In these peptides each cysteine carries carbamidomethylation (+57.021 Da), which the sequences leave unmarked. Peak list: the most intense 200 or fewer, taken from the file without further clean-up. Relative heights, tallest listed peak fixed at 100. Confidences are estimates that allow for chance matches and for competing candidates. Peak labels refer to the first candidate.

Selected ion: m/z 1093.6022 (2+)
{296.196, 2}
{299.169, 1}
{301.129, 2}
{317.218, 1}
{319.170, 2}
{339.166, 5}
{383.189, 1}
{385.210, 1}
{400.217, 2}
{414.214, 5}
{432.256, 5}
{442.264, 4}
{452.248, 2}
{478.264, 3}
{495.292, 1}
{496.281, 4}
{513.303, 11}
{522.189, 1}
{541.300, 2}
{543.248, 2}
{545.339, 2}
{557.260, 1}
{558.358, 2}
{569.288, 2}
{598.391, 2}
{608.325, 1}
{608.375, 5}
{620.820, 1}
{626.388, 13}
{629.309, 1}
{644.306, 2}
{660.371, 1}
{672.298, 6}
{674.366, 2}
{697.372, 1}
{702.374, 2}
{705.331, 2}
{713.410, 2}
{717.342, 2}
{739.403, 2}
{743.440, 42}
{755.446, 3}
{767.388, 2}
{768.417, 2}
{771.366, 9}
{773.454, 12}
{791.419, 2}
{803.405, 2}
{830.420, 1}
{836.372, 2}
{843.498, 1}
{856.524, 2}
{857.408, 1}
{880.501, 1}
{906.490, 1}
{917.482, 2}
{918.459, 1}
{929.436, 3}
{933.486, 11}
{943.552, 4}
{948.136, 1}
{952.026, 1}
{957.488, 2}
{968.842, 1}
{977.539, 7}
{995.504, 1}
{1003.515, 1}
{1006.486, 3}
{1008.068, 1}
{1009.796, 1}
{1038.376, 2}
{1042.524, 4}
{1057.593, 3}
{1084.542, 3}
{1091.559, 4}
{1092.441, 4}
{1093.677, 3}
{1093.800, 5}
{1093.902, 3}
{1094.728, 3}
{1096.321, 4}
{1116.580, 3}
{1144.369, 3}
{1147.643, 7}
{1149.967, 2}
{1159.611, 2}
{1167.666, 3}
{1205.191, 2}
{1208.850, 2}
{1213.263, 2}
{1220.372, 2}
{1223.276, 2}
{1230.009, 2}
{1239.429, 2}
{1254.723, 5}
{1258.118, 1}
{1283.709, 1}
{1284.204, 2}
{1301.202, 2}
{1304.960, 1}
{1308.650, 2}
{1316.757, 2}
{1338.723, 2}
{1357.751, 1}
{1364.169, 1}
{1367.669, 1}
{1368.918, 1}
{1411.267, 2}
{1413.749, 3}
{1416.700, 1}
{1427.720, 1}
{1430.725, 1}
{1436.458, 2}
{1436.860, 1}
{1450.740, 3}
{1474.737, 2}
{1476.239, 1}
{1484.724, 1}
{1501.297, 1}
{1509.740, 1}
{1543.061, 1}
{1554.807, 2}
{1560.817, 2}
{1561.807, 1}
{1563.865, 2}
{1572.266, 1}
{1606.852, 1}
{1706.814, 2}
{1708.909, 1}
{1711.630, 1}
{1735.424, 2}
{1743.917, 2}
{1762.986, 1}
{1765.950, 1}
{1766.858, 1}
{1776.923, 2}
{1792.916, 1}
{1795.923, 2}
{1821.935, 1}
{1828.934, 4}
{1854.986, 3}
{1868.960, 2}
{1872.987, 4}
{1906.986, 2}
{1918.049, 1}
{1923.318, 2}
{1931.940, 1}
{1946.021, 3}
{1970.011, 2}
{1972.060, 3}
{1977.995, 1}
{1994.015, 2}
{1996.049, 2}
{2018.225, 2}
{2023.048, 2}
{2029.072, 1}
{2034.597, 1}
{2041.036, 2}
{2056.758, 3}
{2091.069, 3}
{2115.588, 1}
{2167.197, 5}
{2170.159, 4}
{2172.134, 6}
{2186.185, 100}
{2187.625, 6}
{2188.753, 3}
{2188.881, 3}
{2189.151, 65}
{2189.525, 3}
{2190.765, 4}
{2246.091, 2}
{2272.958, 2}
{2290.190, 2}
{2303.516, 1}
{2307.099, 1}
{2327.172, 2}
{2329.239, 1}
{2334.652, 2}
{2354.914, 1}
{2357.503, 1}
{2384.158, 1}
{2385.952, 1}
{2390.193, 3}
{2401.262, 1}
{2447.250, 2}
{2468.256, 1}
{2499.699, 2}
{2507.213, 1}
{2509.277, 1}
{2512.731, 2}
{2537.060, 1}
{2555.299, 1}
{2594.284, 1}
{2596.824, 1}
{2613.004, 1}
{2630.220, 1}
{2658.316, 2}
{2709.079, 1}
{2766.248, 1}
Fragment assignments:
b3-H2O: 296.20
internal VQA: 299.17
y3: 319.17
internal TVQA: 400.22
y4: 432.26
b4: 442.26
b5-H2O: 495.29
b5-NH3: 496.28
b5: 513.30
y5: 545.34
a6: 598.39
b6-H2O: 608.38
b6: 626.39
y7: 743.44
b7-H2O: 755.45
b7: 773.45
y8: 856.52
b8: 933.49
y9: 943.55
y18-H2O 2+: 977.54
y10: 1057.59
y13: 1413.75
y14: 1560.82
y14 13C: 1561.81
y17-H2O: 1854.99
y17: 1872.99
y18: 1972.06
parent: 2186.19
Putative peptide: LTVQALFCPVNSIPTLLSGR
ID confidence: high, 99%
Modifications: only the fixed ones
Formula: C98H164N26O28S
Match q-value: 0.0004
Taxon: Mus musculus
Stretches of unproven order: L1-T2, P9-V10, P14-T15, S18-R20

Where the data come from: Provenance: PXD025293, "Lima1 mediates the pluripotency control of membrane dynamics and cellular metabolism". Species: Mus musculus. Proximity-biotinylated lysates (1 mg) digested with LysC/trypsin; biotinylated peptides enriched with anti-biotin antibody beads; C18 Stage tips; nanoElute C18 90 min gradient; timsTOF Pro positive mode PASEF. Digestion was done with trypsin. Mass spectrometer used: timsTOF Pro. Fragments with a clear isotope pattern were recalculated as singly charged ions.